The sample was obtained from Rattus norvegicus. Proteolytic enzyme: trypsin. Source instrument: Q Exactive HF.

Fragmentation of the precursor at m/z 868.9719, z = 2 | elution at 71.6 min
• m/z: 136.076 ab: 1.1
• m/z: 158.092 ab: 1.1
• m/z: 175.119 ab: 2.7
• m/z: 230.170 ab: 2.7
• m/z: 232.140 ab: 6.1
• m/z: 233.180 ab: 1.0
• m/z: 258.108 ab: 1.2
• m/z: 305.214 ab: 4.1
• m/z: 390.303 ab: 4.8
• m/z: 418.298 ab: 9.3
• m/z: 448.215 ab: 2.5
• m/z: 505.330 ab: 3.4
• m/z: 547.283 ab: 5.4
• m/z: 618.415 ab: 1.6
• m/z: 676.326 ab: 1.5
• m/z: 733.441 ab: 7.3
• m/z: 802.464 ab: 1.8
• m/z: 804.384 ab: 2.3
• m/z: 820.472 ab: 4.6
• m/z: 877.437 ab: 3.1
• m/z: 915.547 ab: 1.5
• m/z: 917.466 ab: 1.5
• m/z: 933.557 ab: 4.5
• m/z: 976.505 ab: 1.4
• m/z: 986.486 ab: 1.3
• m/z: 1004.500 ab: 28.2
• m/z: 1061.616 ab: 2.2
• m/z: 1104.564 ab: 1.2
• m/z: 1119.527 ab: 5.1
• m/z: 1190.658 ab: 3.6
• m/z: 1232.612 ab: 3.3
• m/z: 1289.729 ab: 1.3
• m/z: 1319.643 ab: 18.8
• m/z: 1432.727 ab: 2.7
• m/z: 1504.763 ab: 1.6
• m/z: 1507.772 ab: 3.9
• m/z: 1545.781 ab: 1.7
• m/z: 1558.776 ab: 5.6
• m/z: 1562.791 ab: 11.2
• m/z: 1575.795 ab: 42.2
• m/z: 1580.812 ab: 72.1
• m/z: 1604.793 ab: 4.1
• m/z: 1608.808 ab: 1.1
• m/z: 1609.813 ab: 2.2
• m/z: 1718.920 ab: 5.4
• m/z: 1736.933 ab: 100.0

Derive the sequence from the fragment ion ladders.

Neutral mass 1735.929 Da (precursor m/z 868.9719, 2+).

We read the y series from the C-terminus, starting from water plus a proton (19.018):
y1 175.119: +156.101 = R
y2 232.140: +57.021 = G
y4 448.215: +216.075 = a gap, perhaps D + T, or E + S
y5 547.283: +99.068 = V
y6 676.326: +129.043 = E
y7 804.384: +128.058 = Q
y8 917.466: +113.082 = L/I
y9 1004.500: +87.034 = S
y10 1119.527: +115.027 = D
y11 1232.612: +113.085 = L/I
y12 1319.643: +87.031 = S
The gap from the last y ion to the whole peptide (MH+) is 417.29, which corresponds to L/I with the terminal +304.21

The b series is read from the N-terminus and starts from a proton (1.007):
b1 418.298: +417.291 = L/I with the terminal +304.21
b2 505.330: +87.032 = S
b3 618.415: +113.085 = L/I
b4 733.441: +115.026 = D
b5 820.472: +87.031 = S
b6 933.557: +113.085 = L/I
b7 1061.616: +128.059 = Q
b8 1190.658: +129.042 = E
b9 1289.729: +99.071 = V

These singly charged ions give only part of the sequence: [+304.2071]-LSLDSLQEV[216.075]GR. L is written for L/I.

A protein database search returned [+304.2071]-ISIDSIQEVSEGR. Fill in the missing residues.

SE weighs 216.075, for the gap of 216.075.
The whole peptide comes to 1735.928 Da, against 1735.929 measured.

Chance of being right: 99%
What each peak is: 175.119 (y1), 232.140 (y2), 448.215 (y4), 547.283 (y5), 676.326 (y6), 804.384 (y7), 917.466 (y8), 1004.500 (y9), 1119.527 (y10), 1232.612 (y11), 1319.643 (y12), 418.298 (b1), 505.330 (b2), 618.415 (b3), 733.441 (b4), 820.472 (b5), 933.557 (b6), 1061.616 (b7), 1190.658 (b8), 1289.729 (b9), 158.092 (y1-NH3), 986.486 (y9-H2O), 802.464 (b5-H2O), 915.547 (b6-H2O), 390.303 (a1), 1736.933 (precursor), 305.214 (cleaved tag)